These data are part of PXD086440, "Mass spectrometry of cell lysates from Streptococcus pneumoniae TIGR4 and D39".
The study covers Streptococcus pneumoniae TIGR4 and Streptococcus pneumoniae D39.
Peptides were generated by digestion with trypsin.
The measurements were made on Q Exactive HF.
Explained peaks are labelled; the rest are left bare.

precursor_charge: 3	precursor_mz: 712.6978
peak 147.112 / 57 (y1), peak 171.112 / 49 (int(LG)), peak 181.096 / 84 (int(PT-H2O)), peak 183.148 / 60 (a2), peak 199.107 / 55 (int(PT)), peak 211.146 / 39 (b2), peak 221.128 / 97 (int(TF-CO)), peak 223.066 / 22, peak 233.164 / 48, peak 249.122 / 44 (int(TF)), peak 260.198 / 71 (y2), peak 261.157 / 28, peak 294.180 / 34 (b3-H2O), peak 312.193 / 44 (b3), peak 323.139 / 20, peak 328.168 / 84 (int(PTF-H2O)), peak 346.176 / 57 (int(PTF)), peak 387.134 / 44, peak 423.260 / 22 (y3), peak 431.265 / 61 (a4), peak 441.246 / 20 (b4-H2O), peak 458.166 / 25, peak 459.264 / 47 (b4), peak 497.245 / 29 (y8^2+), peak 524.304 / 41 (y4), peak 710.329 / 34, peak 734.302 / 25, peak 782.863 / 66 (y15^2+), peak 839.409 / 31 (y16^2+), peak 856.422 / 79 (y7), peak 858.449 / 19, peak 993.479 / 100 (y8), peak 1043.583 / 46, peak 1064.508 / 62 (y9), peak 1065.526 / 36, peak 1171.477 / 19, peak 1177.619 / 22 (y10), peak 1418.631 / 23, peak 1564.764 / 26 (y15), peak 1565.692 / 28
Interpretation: LPTFLGGSADLAHSNMTYIK
Match probability: 0.99
PTMs: none; Molecular formula: C96H150N24O29S; Calculated mass: 2135.0721 Da; Error: -0.3 ppm; Measured neutral mass: 2135.072 Da; Order not shown by the fragments: L1-P2, G6-D10, S14-M16